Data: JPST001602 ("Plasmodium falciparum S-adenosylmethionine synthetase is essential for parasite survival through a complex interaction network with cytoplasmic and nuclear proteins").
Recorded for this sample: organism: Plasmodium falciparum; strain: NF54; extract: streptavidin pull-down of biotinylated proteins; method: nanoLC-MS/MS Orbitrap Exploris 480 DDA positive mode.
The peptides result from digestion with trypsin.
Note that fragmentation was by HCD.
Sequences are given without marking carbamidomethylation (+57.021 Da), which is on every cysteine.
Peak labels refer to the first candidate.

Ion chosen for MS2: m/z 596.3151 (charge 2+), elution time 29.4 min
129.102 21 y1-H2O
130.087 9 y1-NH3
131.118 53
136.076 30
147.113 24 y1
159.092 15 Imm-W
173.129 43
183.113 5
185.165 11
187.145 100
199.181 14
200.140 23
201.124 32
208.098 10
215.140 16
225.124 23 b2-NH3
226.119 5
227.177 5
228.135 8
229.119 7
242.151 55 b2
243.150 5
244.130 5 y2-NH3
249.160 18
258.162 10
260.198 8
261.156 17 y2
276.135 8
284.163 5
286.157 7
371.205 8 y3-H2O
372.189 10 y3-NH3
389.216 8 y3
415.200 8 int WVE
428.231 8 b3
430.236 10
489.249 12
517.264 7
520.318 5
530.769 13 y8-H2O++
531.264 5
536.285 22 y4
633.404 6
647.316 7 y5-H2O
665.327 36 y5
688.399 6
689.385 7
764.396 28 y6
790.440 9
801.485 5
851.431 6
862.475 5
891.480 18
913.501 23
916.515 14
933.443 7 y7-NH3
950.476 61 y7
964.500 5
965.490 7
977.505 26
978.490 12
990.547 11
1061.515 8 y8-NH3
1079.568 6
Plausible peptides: {"LQWVEFQNK": "99%"}
Molecular formula: C56H82N14O15
Error: +6.1 ppm
Matched intensity: 39%
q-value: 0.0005
Neutral mass: 1190.616 Da
Order taken from the database: L1-Q2